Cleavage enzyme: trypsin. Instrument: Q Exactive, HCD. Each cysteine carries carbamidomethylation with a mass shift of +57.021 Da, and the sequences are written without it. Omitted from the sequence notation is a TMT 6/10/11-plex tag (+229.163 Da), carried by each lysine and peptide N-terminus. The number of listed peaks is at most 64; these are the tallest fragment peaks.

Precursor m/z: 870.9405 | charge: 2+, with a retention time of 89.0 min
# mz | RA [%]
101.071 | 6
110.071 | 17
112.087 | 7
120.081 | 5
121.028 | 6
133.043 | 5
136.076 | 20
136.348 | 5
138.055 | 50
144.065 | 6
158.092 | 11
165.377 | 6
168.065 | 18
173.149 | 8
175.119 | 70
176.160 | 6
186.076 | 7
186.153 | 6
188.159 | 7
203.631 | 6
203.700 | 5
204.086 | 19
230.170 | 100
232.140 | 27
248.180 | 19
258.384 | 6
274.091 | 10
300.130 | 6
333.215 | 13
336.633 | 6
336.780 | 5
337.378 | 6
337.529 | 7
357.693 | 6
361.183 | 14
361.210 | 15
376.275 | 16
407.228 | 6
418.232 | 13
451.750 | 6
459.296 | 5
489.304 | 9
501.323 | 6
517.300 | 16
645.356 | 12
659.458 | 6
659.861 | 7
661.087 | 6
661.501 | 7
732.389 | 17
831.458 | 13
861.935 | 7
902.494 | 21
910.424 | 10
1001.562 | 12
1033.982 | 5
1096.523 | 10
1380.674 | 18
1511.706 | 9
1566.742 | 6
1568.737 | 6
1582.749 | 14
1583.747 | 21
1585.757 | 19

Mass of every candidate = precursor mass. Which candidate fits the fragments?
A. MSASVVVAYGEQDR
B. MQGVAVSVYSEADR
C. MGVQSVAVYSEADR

C fits best. The number of matched b and y ions is 4 for A, 9 for B and 13 for C.

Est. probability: 0.99
Fragment ions: {"230.170": "tag ion", "175.119": "y1", "902.494": "b7", "136.076": "immonium Y", "1380.674": "y13", "732.389": "b5", "517.300": "b3", "361.210": "b1", "361.183": "y3", "418.232": "b2", "831.458": "b6", "333.215": "a1", "1001.562": "b8", "645.356": "b4", "158.092": "y1-NH3", "910.424": "y8", "1096.523": "y10", "489.304": "a3", "861.935": "parent-H2O²⁺", "112.087": "immonium R-NH3", "101.071": "immonium Q"}